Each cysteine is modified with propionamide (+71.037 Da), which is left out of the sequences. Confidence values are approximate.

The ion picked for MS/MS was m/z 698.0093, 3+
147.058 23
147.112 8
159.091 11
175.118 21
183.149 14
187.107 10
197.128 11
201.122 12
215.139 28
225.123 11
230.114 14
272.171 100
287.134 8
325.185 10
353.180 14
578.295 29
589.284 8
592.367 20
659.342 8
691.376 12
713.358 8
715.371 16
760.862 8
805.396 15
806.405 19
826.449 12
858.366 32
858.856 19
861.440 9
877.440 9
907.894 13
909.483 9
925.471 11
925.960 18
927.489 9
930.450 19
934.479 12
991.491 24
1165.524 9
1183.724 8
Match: LPGAICSLTCGGADIGTAMAK (0.99)
Elemental formula: C87H150N24O29S3; Explained intensity: 31%; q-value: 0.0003; Protein: Alpha-aminoadipic semialdehyde dehydrogenase (ALDH7A1, Q2KJC9); Position in protein: 243-263; Neutral mass: 2091.006 Da; Stretches of unproven order: L1-S7, G16-A20
Peak annotations: 147.112 -> y1; 183.149 -> a2; 201.122 -> y2-NH3; 230.114 -> internal GTA; 578.295 -> y6; 691.376 -> y7; 713.358 -> b7; 806.405 -> y8; 826.449 -> b8; 877.440 -> y9; 909.483 -> b9-H2O; 927.489 -> b9; 934.479 -> y10; 991.491 -> y11; 1165.524 -> y12

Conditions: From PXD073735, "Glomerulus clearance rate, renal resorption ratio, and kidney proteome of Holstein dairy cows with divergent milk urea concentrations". Derived from Bos taurus. Recorded for this sample: strain: German Holstein; material: kidney cortex and medulla; medium: total mixed ration, 15% crude protein. The protease here was trypsin. Instrument used: Q Exactive HF.